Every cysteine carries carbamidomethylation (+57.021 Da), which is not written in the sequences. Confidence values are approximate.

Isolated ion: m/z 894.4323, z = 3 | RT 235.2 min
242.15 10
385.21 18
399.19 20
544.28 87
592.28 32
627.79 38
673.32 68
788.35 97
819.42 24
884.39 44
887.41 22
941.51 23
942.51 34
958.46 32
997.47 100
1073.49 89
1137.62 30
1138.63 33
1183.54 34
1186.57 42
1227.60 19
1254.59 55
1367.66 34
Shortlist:
1. HGLNDFEALWALQLDAVDEPNTGR 85%
2. HGLDNFEALWALQLDAVDEPNTGR 5%
Formula: C118H177N33O39
Calculated monoisotopic mass: 2680.2881 Da
Matched intensity: 80%
Order not fixed by the main ion series: H1-A8, P20-R24
Annotation (top candidate): 997.47 -> b9+, 788.35 -> y7+, 1073.49 -> y10+, 544.28 -> y5+, 673.32 -> y6+, 1254.59 -> b11+, 884.39 -> b8+, 1186.57 -> y11+, 627.79 -> b11++, 1183.54 -> b10+, 1367.66 -> b12+, 592.28 -> b10++, 958.46 -> y9+, 887.41 -> y8+, 242.15 -> internal LQ

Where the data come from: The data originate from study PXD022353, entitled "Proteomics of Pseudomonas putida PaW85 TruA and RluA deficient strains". Derived from Pseudomonas putida KT2440. Conditions of this sample: strain: PaW85 (KT2440 isogenic); material: whole cells; genotype: truA deletion; medium: M9 glucose + casamino acids; time: mid-log phase. The proteins underwent trypsin digestion. Mass spectrometer: LTQ Orbitrap XL.